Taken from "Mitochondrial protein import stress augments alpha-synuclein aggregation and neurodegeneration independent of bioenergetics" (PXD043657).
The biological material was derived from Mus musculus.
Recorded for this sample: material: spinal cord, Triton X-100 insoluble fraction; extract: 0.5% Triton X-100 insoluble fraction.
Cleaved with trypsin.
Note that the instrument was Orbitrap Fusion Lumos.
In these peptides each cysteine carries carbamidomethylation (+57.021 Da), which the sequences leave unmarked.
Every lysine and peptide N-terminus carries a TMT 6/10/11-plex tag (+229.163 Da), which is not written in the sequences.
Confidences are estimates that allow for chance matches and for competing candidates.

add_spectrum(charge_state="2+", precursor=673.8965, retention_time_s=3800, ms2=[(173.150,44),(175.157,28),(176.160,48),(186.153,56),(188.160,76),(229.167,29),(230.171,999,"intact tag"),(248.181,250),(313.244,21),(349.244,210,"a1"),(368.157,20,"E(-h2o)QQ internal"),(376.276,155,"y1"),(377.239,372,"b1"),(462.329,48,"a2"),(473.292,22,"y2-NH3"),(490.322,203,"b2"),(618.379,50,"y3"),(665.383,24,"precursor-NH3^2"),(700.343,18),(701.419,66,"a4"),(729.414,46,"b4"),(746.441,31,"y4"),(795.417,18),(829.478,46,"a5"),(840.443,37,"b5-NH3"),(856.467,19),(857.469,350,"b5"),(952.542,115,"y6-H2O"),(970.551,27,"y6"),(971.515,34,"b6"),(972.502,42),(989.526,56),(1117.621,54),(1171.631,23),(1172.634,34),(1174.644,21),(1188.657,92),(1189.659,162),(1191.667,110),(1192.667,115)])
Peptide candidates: {"FLE(-h2o)QQNK": 0.90}
Mods: dehydration on E3; Intensity explained: 68%; Bonds covered: 6 of 6; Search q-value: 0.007; Precursor neutral mass: 1345.778 Da; Order not shown by the fragments: none